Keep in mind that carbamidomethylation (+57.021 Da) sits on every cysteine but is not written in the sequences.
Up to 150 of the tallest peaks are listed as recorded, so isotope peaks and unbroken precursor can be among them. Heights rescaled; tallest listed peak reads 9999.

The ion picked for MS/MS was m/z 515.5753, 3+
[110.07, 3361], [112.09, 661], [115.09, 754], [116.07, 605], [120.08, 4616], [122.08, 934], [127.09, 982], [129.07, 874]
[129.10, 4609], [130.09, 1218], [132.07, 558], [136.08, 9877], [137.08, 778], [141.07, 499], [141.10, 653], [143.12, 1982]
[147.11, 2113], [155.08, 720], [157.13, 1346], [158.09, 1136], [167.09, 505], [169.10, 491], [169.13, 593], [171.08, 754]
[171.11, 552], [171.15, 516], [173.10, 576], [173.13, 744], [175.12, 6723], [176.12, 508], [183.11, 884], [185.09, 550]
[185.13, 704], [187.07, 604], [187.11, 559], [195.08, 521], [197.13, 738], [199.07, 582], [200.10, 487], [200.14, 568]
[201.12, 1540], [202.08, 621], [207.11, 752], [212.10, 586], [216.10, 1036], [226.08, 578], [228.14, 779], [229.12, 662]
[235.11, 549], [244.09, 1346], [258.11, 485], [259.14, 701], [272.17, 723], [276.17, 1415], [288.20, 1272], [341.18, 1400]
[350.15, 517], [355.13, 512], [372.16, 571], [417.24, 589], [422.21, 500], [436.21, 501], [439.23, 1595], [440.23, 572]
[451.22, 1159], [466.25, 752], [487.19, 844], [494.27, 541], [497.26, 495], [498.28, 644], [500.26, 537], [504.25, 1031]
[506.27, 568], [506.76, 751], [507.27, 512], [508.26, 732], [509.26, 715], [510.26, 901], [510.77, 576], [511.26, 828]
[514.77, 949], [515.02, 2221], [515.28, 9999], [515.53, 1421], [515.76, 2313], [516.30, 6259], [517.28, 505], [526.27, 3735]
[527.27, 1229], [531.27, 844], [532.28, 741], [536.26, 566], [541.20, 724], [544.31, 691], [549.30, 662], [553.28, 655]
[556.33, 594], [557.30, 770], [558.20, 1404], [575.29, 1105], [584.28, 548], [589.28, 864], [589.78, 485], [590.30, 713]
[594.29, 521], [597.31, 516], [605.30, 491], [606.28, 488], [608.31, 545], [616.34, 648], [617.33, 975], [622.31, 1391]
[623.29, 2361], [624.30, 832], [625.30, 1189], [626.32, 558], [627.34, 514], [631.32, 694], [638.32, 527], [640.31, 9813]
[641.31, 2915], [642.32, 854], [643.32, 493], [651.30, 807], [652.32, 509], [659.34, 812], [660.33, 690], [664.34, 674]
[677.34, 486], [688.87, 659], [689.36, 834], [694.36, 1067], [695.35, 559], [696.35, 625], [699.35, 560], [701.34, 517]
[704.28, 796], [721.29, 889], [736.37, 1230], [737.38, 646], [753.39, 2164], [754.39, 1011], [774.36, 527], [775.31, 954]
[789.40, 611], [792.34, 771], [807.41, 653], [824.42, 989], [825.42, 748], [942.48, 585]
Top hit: NEQDAYAINSYTR
Confidence: almost certain, 99%
Modified residues: none
Theoretical neutral mass: 1543.6903 Da
Mass error: +8.9 ppm
Intensity explained: 38%
Protein: Acetyl-CoA acetyltransferase, mitochondrial (ACAT1, P24752)
Taxon: Homo sapiens
Annotated peaks:
112.09 imm(R-17)
136.08 imm(Y)
137.08 imm(Y) isotope
157.13 int AI-28
158.09 y1-17
175.12 y1
176.12 y1 isotope
185.13 int AI
187.07 int DA
200.14 int IN-28
202.08 int NS
216.10 a2
226.08 b2-18
228.14 int IN
244.09 b2
259.14 y2-17
276.17 y2
355.13 b3-17
372.16 b3
422.21 y3-17
439.23 y3
508.26 y4-18
526.27 y4
527.27 y4 isotope
541.20 b5-17
558.20 b5
622.31 y5-18
623.29 y5-17
640.31 y5
641.31 y5 isotope
642.32 y5 2nd isotope
643.32 y5 3rd isotope
651.30 y11^2
721.29 b6
736.37 y6-17
753.39 y6
754.39 y6 isotope
807.41 y7-17
824.42 y7

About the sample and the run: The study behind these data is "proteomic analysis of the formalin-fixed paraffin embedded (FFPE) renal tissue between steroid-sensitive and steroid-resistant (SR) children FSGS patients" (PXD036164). Taxon: Homo sapiens. Conditions of this sample: material: kidney biopsy, formalin-fixed paraffin-embedded; clinical group: focal segmental glomerulosclerosis (children). The peptides result from digestion with trypsin. Spectra were acquired by HCD fragmentation; the instrument was Q Exactive HF.